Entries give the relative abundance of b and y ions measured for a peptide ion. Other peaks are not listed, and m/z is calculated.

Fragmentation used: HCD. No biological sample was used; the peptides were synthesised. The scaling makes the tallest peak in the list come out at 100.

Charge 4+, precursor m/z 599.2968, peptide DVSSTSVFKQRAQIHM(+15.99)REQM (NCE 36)
m/z 1003.507, i 12, ann y16++
m/z 952.983, i 25, ann y15++
m/z 909.467, i 18, ann y14++
m/z 859.932, i 60, ann y13++
m/z 847.355, i 10, ann y6+
m/z 786.398, i 38, ann y12++
m/z 760.384, i 5, ann y19+++
m/z 727.362, i 100, ann y18+++
m/z 722.351, i 29, ann y11++
m/z 710.296, i 16, ann y5+
m/z 706.357, i 52, ann b18+++
m/z 698.351, i 28, ann y17+++
m/z 669.340, i 34, ann y16+++
m/z 663.343, i 16, ann b17+++
m/z 658.322, i 11, ann y10++
m/z 635.658, i 30, ann y15+++
m/z 606.647, i 12, ann y14+++
m/z 573.624, i 17, ann y13+++
m/z 480.723, i 3, ann y7++
m/z 424.181, i 11, ann y6++
m/z 302.135, i 9, ann b3+
m/z 278.117, i 8, ann y2+
m/z 215.103, i 73, ann b2+
m/z 150.058, i 19, ann y1+

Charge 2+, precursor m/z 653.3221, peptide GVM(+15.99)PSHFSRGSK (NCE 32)
m/z 1002.512, i 100, ann y9+
m/z 905.459, i 12, ann y8+
m/z 818.427, i 17, ann y7+
m/z 681.368, i 18, ann y6+
m/z 575.277, i 16, ann y10++
m/z 534.299, i 13, ann y5+
m/z 501.759, i 39, ann y9++
m/z 453.233, i 6, ann y8++
m/z 409.717, i 8, ann y7++
m/z 304.133, i 20, ann b3+
m/z 291.166, i 4, ann y3+
m/z 157.097, i 29, ann b2+
m/z 147.113, i 4, ann y1+

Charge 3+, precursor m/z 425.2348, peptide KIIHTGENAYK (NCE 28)
m/z 964.521, i 17, ann b9+
m/z 919.427, i 17, ann y8+
m/z 893.484, i 4, ann b8+
m/z 782.368, i 68, ann y7+
m/z 681.320, i 84, ann y6+
m/z 624.299, i 26, ann y5+
m/z 573.301, i 100, ann y10++
m/z 564.296, i 89, ann b10++
m/z 516.759, i 72, ann y9++
m/z 495.256, i 29, ann y4+
m/z 492.329, i 31, ann b4+
m/z 482.764, i 39, ann b9++
m/z 460.217, i 93, ann y8++
m/z 447.246, i 35, ann b8++
m/z 391.688, i 38, ann y7++
m/z 390.224, i 8, ann b7++
m/z 381.213, i 14, ann y3+
m/z 355.270, i 9, ann b3+
m/z 325.703, i 5, ann b6++
m/z 310.176, i 31, ann y2+
m/z 297.192, i 10, ann b5++
m/z 246.668, i 24, ann b4++
m/z 242.186, i 4, ann b2+
m/z 147.113, i 77, ann y1+

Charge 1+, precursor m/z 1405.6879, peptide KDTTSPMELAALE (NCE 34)
m/z 1258.635, i 60, ann b12+
m/z 1145.551, i 99, ann b11+
m/z 1074.514, i 96, ann b10+
m/z 1003.477, i 100, ann b9+
m/z 960.471, i 6, ann y9+
m/z 890.392, i 88, ann b8+
m/z 873.439, i 46, ann y8+
m/z 761.350, i 38, ann b7+
m/z 630.309, i 12, ann b6+
m/z 533.257, i 54, ann b5+
m/z 516.303, i 5, ann y5+
m/z 446.225, i 10, ann b4+
m/z 345.177, i 15, ann b3+
m/z 261.145, i 3, ann y2+
m/z 244.129, i 19, ann b2+

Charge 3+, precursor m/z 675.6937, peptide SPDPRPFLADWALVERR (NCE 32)
m/z 1694.854, i 5, ann b15+
m/z 1353.659, i 2, ann b12+
m/z 1096.542, i 17, ann b10+
m/z 925.981, i 6, ann b16++
m/z 910.478, i 2, ann b8+
m/z 847.930, i 2, ann b15++
m/z 743.452, i 3, ann y6+
m/z 736.904, i 52, ann y12++
m/z 733.875, i 2, ann b13++
m/z 677.333, i 6, ann b12++
m/z 672.415, i 8, ann y5+
m/z 641.814, i 4, ann b11++
m/z 559.331, i 7, ann y4+
m/z 558.301, i 4, ann y9++
m/z 553.273, i 3, ann b5+
m/z 548.775, i 4, ann b10++
m/z 522.783, i 3, ann y8++
m/z 465.269, i 100, ann y7++
m/z 460.263, i 4, ann y3+
m/z 399.201, i 2, ann b7++
m/z 372.230, i 5, ann y6++
m/z 336.711, i 6, ann y5++
m/z 331.220, i 8, ann y2+
m/z 300.119, i 5, ann b3+
m/z 280.169, i 2, ann y4++
m/z 185.092, i 5, ann b2+
m/z 175.119, i 31, ann y1+
m/z 166.114, i 54, ann y2++

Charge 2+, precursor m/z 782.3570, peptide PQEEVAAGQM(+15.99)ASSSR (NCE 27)
m/z 1338.595, i 9, ann y13+
m/z 1209.553, i 4, ann y12+
m/z 1128.499, i 1, ann b11+
m/z 1080.510, i 5, ann y11+
m/z 1057.462, i 1, ann b10+
m/z 981.442, i 16, ann y10+
m/z 910.405, i 12, ann y9+
m/z 839.368, i 12, ann y8+
m/z 782.368, i 100, ann b8+
m/z 782.346, i 100, ann y7+
m/z 733.831, i 1, ann y14++
m/z 725.346, i 5, ann b7+
m/z 654.309, i 7, ann b6+
m/z 583.272, i 10, ann b5+
m/z 507.252, i 2, ann y5+
m/z 484.204, i 10, ann b4+
m/z 436.215, i 2, ann y4+
m/z 355.161, i 8, ann b3+
m/z 349.183, i 1, ann y3+
m/z 262.151, i 1, ann y2+
m/z 226.119, i 12, ann b2+
m/z 175.119, i 1, ann y1+

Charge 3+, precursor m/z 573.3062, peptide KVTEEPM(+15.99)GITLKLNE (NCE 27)
m/z 1001.497, i 6, ann b9+
m/z 888.413, i 35, ann b8+
m/z 887.520, i 23, ann y8+
m/z 831.392, i 17, ann b7+
m/z 830.498, i 6, ann y7+
m/z 785.929, i 7, ann b14++
m/z 717.414, i 100, ann y6+
m/z 684.356, i 4, ann b6+
m/z 630.829, i 8, ann y11++
m/z 616.366, i 21, ann y5+
m/z 587.304, i 56, ann b5+
m/z 566.308, i 33, ann y10++
m/z 551.776, i 11, ann b10++
m/z 503.282, i 17, ann y4+
m/z 501.252, i 4, ann b9++
m/z 458.261, i 7, ann b4+
m/z 444.710, i 23, ann b8++
m/z 416.199, i 21, ann b7++
m/z 415.753, i 2, ann y7++
m/z 375.187, i 4, ann y3+
m/z 359.211, i 7, ann y6++
m/z 342.682, i 19, ann b6++
m/z 329.218, i 4, ann b3+
m/z 262.103, i 5, ann y2+
m/z 228.171, i 5, ann b2+
m/z 148.060, i 45, ann y1+

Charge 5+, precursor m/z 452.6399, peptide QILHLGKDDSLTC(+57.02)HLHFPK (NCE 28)
m/z 778.436, i 10, ann y6+
m/z 735.346, i 19, ann y12++
m/z 641.377, i 17, ann y5+
m/z 620.319, i 24, ann y10++
m/z 589.966, i 15, ann y15+++
m/z 576.803, i 15, ann y9++
m/z 552.272, i 10, ann y14+++
m/z 528.293, i 25, ann y4+
m/z 520.261, i 100, ann y8++
m/z 469.737, i 46, ann y7++
m/z 391.234, i 18, ann y3+
m/z 389.722, i 23, ann y6++
m/z 264.650, i 7, ann y4++
m/z 244.166, i 54, ann y2+
m/z 242.150, i 7, ann b2+
m/z 147.113, i 29, ann y1+

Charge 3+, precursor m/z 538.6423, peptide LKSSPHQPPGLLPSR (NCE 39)
m/z 1101.616, i 4, ann y10+
m/z 964.557, i 8, ann y9+
m/z 836.499, i 100, ann y8+
m/z 739.446, i 49, ann y7+
m/z 650.362, i 8, ann b6+
m/z 642.393, i 24, ann y6+
m/z 585.372, i 5, ann y5+
m/z 472.288, i 8, ann y4+
m/z 418.753, i 20, ann y8++
m/z 370.227, i 13, ann y7++
m/z 359.204, i 28, ann y3+
m/z 242.186, i 12, ann b2+
m/z 175.119, i 45, ann y1+

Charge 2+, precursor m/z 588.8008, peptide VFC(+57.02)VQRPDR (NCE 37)
m/z 1002.483, i 44, ann b8+
m/z 790.403, i 8, ann b6+
m/z 543.300, i 10, ann y4+
m/z 539.267, i 31, ann y8++
m/z 465.732, i 17, ann y7++
m/z 407.175, i 24, ann b3+
m/z 387.199, i 32, ann y3+
m/z 385.717, i 7, ann y6++
m/z 290.146, i 4, ann y2+
m/z 247.144, i 22, ann b2+
m/z 175.119, i 100, ann y1+

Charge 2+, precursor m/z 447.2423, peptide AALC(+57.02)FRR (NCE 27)
m/z 751.403, i 10, ann y5+
m/z 719.366, i 54, ann b6+
m/z 638.319, i 28, ann y4+
m/z 563.265, i 2, ann b5+
m/z 478.288, i 16, ann y3+
m/z 416.196, i 5, ann b4+
m/z 411.724, i 48, ann y6++
m/z 376.205, i 68, ann y5++
m/z 331.220, i 6, ann y2+
m/z 319.663, i 16, ann y4++
m/z 256.166, i 20, ann b3+
m/z 175.119, i 100, ann y1+
m/z 143.081, i 53, ann b2+

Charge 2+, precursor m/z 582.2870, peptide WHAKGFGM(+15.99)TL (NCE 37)
m/z 977.487, i 5, ann y9+
m/z 931.424, i 3, ann b8+
m/z 840.428, i 20, ann y8+
m/z 784.389, i 7, ann b7+
m/z 769.391, i 7, ann y7+
m/z 727.367, i 9, ann b6+
m/z 584.275, i 2, ann y5+
m/z 580.299, i 7, ann b5+
m/z 523.278, i 4, ann b4+
m/z 489.247, i 8, ann y9++
m/z 466.216, i 2, ann b8++
m/z 420.718, i 4, ann y8++
m/z 395.183, i 28, ann b3+
m/z 392.698, i 2, ann b7++
m/z 380.185, i 2, ann y3+
m/z 324.146, i 100, ann b2+
m/z 233.150, i 38, ann y2+
m/z 132.102, i 26, ann y1+